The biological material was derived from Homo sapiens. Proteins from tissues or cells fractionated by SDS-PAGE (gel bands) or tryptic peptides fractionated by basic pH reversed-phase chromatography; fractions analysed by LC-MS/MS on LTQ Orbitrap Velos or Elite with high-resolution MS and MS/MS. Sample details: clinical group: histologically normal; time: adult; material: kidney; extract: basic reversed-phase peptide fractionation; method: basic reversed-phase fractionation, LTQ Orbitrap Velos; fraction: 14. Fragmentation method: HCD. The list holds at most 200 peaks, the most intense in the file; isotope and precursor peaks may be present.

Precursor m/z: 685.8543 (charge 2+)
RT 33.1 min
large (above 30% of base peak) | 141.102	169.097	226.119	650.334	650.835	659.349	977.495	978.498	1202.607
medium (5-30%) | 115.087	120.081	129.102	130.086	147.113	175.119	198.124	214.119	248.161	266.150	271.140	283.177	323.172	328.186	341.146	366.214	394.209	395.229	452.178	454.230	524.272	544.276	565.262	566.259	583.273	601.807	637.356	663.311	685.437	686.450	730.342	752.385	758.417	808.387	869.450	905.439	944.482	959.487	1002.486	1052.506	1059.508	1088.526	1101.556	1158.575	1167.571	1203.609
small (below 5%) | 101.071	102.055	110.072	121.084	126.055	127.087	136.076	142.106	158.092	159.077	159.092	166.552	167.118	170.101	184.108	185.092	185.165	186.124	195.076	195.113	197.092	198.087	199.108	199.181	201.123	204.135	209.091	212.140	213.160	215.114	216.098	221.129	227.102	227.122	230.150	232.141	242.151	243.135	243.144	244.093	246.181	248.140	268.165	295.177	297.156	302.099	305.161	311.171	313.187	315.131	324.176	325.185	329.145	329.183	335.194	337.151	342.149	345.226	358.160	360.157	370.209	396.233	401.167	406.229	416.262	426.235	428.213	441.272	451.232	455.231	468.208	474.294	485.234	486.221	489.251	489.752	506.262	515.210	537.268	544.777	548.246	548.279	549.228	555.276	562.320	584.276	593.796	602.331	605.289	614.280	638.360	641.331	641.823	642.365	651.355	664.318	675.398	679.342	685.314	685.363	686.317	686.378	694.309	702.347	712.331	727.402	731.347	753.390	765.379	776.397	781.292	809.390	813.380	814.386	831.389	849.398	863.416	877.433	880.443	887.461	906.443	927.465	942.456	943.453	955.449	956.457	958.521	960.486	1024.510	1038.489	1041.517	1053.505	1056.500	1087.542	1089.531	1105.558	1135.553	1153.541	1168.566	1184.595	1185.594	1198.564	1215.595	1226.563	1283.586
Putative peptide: APPQPQDLEFTK, high
Molecular formula: C62H95N15O20
Calculated mass: 1369.6878 Da
Cleavages seen: 11 of 11
Taxon: Homo sapiens
Observed mass: 1369.694 Da
Order not shown by the fragments: none
Identified fragments:
mz,ion
101.071,imm(Q)
102.055,imm(E)
120.081,imm(F)
121.084,imm(F) M+1
129.102,y1-H2O
130.086,y1-NH3
141.102,a2
142.106,a2 M+1
147.113,y1
167.118,int(PP-CO)
169.097,b2
170.101,b2 M+1
195.113,int(PP)
198.124,int(PQ-CO)
216.098,int(QD-CO)
226.119,int(PQ)
227.122,int(PQ) M+1
230.150,y2-H2O
243.135,int(LE)
244.093,int(QD)
248.140,b3-H2O
248.161,y2
266.150,b3
323.172,int(PPQ)
324.176,int(PPQ) M+1
341.146,int(PQD)
342.149,int(PQD) M+1
358.160,int(DLE)
366.214,a4
394.209,b4
395.229,y3
396.233,y3 M+1
451.232,int(PQPQ)
454.230,int(PQDL)
455.231,int(PQDL) M+1
486.221,int(QDLE)
489.251,y8²⁺
489.752,y8²⁺ M+1
506.262,y4-H2O
524.272,y4
544.276,y9-H2O²⁺
544.777,y9-H2O²⁺ M+1
566.259,int(PQPQD)
583.273,int(PQDLE)
584.276,int(PQDLE) M+1
601.807,y10²⁺
637.356,y5
638.360,y5 M+1
641.331,y11-H2O²⁺
641.823,y11-NH3²⁺
650.334,y11²⁺
650.835,y11²⁺ M+1
663.311,int(PPQPQD)
664.318,int(PPQPQD) M+1
679.342,int(PQPQDL)
730.342,int(PQDLEF)
731.347,int(PQDLEF) M+1
752.385,y6
753.390,y6 M+1
863.416,y7-NH3
880.443,y7
959.487,y8-H2O
960.486,y8-H2O M+1
977.495,y8
978.498,y8 M+1
1087.542,y9-H2O
1088.526,y9-NH3
1089.531,y9-NH3 M+1
1105.558,y9
1184.595,y10-H2O
1185.594,y10-H2O M+1
1202.607,y10
1203.609,y10 M+1